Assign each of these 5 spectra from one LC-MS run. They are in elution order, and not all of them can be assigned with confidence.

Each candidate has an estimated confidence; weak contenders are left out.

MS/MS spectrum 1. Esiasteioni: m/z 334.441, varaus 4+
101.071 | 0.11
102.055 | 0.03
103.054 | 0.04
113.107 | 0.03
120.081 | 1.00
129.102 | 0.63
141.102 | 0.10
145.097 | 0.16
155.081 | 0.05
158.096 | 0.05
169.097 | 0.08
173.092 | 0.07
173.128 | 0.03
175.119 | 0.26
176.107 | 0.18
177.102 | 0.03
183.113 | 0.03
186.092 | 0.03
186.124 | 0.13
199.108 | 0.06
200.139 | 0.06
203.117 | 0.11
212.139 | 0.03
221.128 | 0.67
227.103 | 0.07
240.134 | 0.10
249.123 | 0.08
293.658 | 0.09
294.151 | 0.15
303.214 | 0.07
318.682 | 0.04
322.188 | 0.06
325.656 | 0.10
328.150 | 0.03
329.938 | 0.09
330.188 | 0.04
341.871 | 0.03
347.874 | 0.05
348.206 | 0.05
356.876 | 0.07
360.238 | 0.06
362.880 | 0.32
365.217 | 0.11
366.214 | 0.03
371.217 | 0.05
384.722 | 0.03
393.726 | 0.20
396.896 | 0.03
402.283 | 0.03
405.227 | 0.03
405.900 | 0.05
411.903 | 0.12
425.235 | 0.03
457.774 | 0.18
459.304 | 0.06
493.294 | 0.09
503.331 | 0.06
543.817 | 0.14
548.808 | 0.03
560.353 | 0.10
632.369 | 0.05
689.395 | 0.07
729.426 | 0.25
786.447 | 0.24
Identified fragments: immonium E 102.055; immonium F 120.081; TA-CO internal 145.097; TA-H2O internal 155.081; TA internal 173.092; y1 175.119; PE-CO internal 199.108; AK internal 200.139; a2 221.128; PE internal 227.103; b2 249.123; PET internal 328.150; prec-H2O 4+ 329.938; prec-NH3 4+ 330.188; y2 360.238; y9 3+ 362.880; y6-H2O 2+ 384.722; y6 2+ 393.726; y10 3+ 411.903; y7 2+ 457.774; y3 459.304; y8 2+ 493.294; y9 2+ 543.817; y4 560.353; y5 689.395; y6 786.447
Call: TFTAKPETVK[Carbamidomethyl]R 0.35; alternatively TFTAKPE[Carbamidomethyl]TVKR 0.25; alternatively TFTAK[Carbamidomethyl]PETVKR 0.10
The fragments leave the site open.
Measured neutral mass: 1333.735 Da

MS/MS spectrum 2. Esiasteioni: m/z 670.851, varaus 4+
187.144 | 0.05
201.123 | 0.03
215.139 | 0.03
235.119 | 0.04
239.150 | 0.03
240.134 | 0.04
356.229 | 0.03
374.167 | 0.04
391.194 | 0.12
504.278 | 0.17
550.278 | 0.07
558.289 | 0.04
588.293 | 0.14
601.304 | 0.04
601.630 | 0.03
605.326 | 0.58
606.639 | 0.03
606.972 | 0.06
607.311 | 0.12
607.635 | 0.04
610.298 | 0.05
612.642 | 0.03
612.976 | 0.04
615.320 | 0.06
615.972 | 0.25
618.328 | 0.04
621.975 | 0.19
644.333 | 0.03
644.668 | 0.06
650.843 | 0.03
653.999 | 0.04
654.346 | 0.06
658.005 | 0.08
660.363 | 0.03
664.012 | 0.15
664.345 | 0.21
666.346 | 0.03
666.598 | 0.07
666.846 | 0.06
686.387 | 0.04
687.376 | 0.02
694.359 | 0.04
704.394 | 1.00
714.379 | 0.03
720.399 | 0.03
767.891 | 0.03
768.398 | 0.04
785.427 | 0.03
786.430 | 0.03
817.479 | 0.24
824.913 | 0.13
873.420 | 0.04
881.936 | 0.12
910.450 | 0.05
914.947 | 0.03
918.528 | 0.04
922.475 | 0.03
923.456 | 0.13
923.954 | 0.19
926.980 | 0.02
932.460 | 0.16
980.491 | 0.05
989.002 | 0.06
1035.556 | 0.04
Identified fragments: TI-CO internal 187.144; VT internal 201.123; TI internal 215.139; b2-H2O 239.150; b2-NH3 240.134; b3 356.229; y3-NH3 374.167; y3 391.194; y4 504.278; b15 3+ 550.278; b5 558.289; b16 3+ 588.293; y5 605.326; b17 3+ 621.975; b12 2+ 650.843; prec-H2O 4+ 666.346; prec-NH3 4+ 666.598; prec-NH3 4+ iso1 666.846; y6-H2O 686.387; b13 2+ 694.359; y6 704.394; b7 714.379; b14 2+ 767.891; b14 2+ iso1 768.398; y7 817.479; b15 2+ 824.913; b16-NH3 2+ 873.420; b16 2+ 881.936; y8 918.528; b9 922.475; b17-H2O 2+ 923.456; b17-NH3 2+ 923.954; b17 2+ 932.460; b18-NH3 2+ 980.491; b18 2+ 989.002; b10 1035.556
Call: KQVSDGVAHIH[Carbamidomethyl]ASFNNTIVTITDR 0.70
Measured neutral mass: 2679.375 Da

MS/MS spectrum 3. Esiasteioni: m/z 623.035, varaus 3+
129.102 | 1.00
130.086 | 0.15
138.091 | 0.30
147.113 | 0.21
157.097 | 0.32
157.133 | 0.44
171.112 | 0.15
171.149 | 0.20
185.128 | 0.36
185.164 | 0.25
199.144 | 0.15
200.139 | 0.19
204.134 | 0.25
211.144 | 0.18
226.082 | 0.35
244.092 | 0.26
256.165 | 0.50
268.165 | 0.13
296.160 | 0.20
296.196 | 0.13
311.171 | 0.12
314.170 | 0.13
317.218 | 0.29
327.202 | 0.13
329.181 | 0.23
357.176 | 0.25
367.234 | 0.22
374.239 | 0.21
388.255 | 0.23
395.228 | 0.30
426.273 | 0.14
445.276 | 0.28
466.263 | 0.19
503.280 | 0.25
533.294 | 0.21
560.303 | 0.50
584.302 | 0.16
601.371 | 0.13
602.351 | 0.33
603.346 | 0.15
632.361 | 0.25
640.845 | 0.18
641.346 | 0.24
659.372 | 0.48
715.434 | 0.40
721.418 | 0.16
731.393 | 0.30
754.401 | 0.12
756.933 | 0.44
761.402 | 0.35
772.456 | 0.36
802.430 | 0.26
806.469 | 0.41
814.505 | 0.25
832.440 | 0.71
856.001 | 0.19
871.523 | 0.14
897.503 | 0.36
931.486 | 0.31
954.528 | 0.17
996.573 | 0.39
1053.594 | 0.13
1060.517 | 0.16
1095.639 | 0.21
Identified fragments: a2 129.102; y1-NH3 130.086; y1 147.113; b2 157.097; b3 256.165; DVV internal 314.170; y3 317.218; y4 388.255; b5 426.273; y5 560.303; y6 659.372; y13 2+ 721.418; y14 2+ 756.933; y7 772.456; y15 2+ 806.469; y16 2+ 856.001; y8 871.523; b9 897.503; b10 996.573; b11 1095.639
Call: GVVVAIDKDVVLVD[Carbamidomethyl]AGLK 0.60
Measured neutral mass: 1866.083 Da

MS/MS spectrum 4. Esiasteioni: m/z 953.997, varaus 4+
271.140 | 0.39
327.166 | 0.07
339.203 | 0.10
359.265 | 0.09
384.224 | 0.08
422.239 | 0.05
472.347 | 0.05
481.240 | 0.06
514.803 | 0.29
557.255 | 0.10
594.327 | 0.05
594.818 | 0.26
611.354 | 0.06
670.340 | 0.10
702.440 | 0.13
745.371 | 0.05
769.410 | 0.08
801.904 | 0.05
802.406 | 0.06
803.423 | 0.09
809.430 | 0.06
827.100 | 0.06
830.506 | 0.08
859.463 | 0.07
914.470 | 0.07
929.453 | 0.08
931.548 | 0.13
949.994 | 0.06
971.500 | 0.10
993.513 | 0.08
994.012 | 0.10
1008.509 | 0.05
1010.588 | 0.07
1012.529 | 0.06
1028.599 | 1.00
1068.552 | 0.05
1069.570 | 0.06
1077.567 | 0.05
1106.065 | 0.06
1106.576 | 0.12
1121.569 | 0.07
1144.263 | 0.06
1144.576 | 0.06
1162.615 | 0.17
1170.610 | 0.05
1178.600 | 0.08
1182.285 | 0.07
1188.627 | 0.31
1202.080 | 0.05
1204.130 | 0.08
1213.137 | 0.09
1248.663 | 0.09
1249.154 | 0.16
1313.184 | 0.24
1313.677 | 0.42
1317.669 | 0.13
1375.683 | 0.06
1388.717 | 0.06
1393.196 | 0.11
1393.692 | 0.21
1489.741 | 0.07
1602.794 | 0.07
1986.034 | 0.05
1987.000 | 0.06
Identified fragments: b3 271.140; PTQ internal 327.166; QLP internal 339.203; y3 359.265; b4 384.224; y4 472.347; b5-NH3 481.240; y9 2+ 514.803; PTQTE internal 557.255; b6-NH3 594.327; y10 2+ 594.818; b6 611.354; PTQTEI internal 670.340; y6 702.440; y13 2+ 745.371; y7 830.506; y17 2+ 914.470; y8 931.548; b18 2+ 993.513; b18 2+ iso1 994.012; y9-H2O 1010.588; y9 1028.599; b20-H2O 2+ 1068.552; b20 2+ 1077.567; b21 2+ 1106.065; b21 2+ iso1 1106.576; b22 2+ 1162.615; y10-H2O 1170.610; y10 1188.627; b23-H2O 2+ 1204.130; b23 2+ 1213.137; b24 2+ 1248.663; b24 2+ iso1 1249.154; b25 2+ 1313.184; b25 2+ iso1 1313.677; y11 1317.669; y12 1388.717; b26 2+ 1393.196; b26 2+ iso1 1393.692; y13 1489.741; b18 1986.034
Call: GNVINLSLGFSH[Carbamidomethyl]PVDHQLPAGITAEC[Carbamidomethyl]PTQTEIVLK 0.15; alternatively GNVINLSLGFSHPVDH[Carbamidomethyl]QLPAGITAEC[Carbamidomethyl]PTQTEIVLK 0.15
The fragments leave the site open.
Measured neutral mass: 3811.959 Da

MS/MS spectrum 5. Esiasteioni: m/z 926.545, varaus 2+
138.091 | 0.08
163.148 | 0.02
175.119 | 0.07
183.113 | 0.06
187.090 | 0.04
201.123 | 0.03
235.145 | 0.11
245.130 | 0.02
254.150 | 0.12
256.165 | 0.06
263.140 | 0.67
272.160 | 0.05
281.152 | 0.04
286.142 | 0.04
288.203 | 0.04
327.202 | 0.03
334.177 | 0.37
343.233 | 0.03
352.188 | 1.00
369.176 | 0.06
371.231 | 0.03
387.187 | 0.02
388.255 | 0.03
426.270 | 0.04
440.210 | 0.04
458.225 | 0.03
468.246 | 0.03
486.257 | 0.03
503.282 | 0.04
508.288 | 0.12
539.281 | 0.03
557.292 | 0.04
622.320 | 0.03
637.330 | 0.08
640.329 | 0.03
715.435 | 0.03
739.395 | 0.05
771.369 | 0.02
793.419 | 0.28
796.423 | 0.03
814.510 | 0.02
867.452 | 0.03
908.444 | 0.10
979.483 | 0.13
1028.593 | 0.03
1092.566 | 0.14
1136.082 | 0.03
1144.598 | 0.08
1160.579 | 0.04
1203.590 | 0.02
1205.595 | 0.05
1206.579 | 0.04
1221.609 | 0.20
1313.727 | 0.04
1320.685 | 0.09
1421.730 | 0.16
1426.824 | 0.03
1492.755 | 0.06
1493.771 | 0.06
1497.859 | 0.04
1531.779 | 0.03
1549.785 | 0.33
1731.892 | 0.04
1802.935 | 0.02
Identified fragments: b3 256.165; y4-NH3 371.231; y4 388.255; b5 426.270; y5-NH3 486.257; y5 503.282; y7 715.435; y8 814.510; y10 1028.593; y12 1313.727; y13 1426.824; y14 1497.859
Call: GVVVAIDK[Acetyl]DVVLVDAGLK 0.40
Measured neutral mass: 1851.075 Da

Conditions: Sample details: method: data-dependent acquisition. Digestion enzyme: trypsin. The spectra were recorded with HCD fragmentation.